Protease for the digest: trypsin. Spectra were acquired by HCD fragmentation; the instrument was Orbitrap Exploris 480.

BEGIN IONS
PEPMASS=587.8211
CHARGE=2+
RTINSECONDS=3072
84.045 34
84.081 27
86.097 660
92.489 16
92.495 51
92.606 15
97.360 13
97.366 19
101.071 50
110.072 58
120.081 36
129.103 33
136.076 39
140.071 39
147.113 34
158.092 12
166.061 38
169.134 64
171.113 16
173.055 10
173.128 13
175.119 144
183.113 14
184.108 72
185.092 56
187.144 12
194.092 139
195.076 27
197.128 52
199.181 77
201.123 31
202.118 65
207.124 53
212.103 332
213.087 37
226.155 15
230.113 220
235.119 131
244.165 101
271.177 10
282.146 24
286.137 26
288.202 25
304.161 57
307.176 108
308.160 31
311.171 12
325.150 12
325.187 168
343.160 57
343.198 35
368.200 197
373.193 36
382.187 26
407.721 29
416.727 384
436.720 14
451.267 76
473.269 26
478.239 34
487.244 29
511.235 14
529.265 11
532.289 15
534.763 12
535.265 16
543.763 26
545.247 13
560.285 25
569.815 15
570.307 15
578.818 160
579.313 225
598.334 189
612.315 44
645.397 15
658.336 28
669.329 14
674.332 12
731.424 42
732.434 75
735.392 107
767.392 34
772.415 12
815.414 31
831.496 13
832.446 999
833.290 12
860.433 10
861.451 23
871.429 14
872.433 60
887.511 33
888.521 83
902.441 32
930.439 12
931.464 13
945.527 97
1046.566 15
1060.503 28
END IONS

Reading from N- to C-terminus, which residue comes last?
R = arginine.

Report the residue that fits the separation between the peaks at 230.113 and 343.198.
Peak-to-peak difference 113.085; matches leucine or isoleucine (L/I), residue mass 113.084.

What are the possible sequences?
1. QTIPHFYLR (prob. 99%)

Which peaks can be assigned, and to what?
Q-NH3 immonium (84.05), L/I immonium (86.10), a1 (101.07), H immonium (110.07), F immonium (120.08), Y immonium (136.08), y1-NH3 (158.09), y1 (175.12), a2 (202.12), int PH-CO (207.12), b2-H2O (212.10), b2-NH3 (213.09), b2 (230.11), int PH (235.12), y2-NH3 (271.18), y2 (288.20), b3-H2O (325.19), b3 (343.20), y5++ (368.20), int PHF (382.19), y6++ (416.73), y3 (451.27), y7++ (473.27), int PHFY (545.25), b5-NH3 (560.29), prec-H2O++ (578.82), prec-NH3++ (579.31), y4 (598.33), int PHFYL (658.34), y5 (735.39), y6-NH3 (815.41), y6 (832.45), y7 (945.53)

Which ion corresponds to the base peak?
m/z 832.446 is y6: the last 6 residues (PHFYLR), charge 1+.

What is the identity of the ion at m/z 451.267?
The signal at m/z 451.267 corresponds to y3, namely the last 3 residues (YLR), charge 1+.